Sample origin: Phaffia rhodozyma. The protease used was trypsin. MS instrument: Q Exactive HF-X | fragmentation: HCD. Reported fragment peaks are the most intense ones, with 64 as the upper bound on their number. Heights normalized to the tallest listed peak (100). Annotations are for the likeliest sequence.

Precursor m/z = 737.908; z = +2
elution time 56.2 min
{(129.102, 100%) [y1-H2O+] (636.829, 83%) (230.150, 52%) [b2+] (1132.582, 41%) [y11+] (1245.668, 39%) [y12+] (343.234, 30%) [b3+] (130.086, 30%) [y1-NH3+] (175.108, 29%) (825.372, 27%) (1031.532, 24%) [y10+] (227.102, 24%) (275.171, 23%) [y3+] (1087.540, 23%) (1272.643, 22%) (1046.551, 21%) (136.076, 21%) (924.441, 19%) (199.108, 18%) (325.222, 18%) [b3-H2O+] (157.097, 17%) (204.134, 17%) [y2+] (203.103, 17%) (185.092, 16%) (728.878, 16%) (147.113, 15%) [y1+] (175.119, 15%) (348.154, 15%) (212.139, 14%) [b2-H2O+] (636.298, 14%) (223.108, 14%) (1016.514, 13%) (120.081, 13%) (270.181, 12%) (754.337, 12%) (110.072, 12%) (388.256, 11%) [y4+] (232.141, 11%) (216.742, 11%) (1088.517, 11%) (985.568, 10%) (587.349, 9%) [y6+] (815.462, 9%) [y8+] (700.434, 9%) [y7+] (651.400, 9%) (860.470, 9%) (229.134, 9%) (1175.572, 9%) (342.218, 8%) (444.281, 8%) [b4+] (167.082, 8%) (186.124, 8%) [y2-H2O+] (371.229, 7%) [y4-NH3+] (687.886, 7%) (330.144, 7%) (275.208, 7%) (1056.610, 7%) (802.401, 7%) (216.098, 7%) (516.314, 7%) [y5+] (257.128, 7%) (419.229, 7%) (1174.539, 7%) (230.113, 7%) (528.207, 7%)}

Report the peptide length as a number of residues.
14 amino acid residues.

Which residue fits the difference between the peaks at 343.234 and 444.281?
The residue mass of threonine (T) is 101.048, which matches the gap of 101.047.

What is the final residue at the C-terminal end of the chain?
Lysine (K)

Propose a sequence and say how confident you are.
TKLTSEDLAQIAGK
Chance of being right: 99%

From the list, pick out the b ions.
b2, b3 and b4.

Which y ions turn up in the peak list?
y1, y2, y3, y4, y5, y6, y7, y8, y10, y11 and y12.